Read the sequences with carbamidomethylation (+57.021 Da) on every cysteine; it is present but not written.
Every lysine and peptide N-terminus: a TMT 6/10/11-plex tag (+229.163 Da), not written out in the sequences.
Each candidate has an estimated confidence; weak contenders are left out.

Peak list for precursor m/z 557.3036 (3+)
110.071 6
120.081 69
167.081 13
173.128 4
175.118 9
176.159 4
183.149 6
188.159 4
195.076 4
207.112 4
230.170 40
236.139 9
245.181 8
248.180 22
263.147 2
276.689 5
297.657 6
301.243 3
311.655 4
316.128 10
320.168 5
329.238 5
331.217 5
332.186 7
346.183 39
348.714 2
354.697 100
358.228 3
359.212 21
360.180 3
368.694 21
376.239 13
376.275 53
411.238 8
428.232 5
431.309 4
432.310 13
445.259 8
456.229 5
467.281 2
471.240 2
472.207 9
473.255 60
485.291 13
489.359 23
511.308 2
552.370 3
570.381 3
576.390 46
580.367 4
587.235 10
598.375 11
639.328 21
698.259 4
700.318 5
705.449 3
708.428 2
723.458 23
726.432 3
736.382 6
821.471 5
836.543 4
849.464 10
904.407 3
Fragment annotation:
376.275	y1 +K
489.359	y2 +I
245.181	y2++
576.390	y3 +S
723.458	y4 +F
836.543	y5 +L
359.212	b1 +E
473.255	b2 +N
705.449	y4-H2O
456.229	b2-NH3
639.328	b4-H3PO4
736.382	b5-H3PO4
849.464	b6-H3PO4
331.217	a1
445.259	a2
120.081	Imm-F
230.170	intact tag
First choice: ENPS[Phospho]PLFSIK [99%]
Modifications: phosphorylation on S4 | Chemical formula: C68[13C]8H123N14[15N]2O23P | Precursor error: -0.2 ppm | Bonds covered: 7 of 9 | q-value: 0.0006 | Protein: PHD and RING finger domain-containing protein 1 (PHRF1, Q9P1Y6) | Taxon: Homo sapiens | Neutral mass: 1668.889 Da | Order not shown by the fragments: P3-P5

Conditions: The sample comes from Homo sapiens. Sample conditions: strain: KKU-213; material: biliary tract cancer cells; extract: IMAC phosphopeptide enrichment. Digest: trypsin. Instrument for these spectra: Q Exactive.